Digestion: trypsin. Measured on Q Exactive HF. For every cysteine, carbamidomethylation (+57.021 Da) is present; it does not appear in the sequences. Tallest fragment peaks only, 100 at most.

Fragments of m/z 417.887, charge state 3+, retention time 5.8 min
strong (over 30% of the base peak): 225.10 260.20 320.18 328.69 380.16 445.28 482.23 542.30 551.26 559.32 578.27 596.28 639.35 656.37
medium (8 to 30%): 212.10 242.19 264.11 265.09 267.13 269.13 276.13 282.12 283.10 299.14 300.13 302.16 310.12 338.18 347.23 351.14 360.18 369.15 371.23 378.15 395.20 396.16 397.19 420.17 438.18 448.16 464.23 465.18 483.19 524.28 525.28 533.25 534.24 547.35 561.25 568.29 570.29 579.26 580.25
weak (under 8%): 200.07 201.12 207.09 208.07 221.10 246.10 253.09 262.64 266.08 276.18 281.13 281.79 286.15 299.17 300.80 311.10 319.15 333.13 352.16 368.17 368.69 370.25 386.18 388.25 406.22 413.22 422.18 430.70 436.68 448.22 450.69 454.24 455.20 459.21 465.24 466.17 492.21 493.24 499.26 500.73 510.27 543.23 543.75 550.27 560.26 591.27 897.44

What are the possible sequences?
ISHGSNPNGQLK (confident)

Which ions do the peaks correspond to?
b2 201.12 | internal SH-H2O 207.09 | internal NP 212.10 | internal SH 225.10 | y2-H2O 242.19 | y2 260.20 | internal SHG-H2O 264.11 | internal PNG 269.13 | internal SHG 282.12 | internal GQL 299.17 | internal NGQ 300.13 | b3-H2O 320.18 | y6++ 328.69 | b3 338.18 | y3-H2O 370.25 | y3-NH3 371.23 | y3 388.25 | b4 395.20 | internal HGSN 396.16 | internal PNGQ 397.19 | internal NGQL 413.22 | y4 445.28 | a5 454.24 | b5-H2O 464.23 | b5 482.23 | internal PNGQL 510.27 | y5-NH3 542.30 | y5 559.32 | a6 568.29 | b6-H2O 578.27 | b6-NH3 579.26 | b6 596.28 | y6-NH3 639.35 | y6 656.37 | y9-NH3 897.44

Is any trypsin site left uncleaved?
Zero missed sites.

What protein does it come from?
Apolipophorin isoform X1 (LOC113521068, A0A6J1X726), residues 1411 to 1422.

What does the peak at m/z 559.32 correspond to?
The ion at m/z 559.32 is y5, corresponding to the last 5 residues (NGQLK), charge 1+.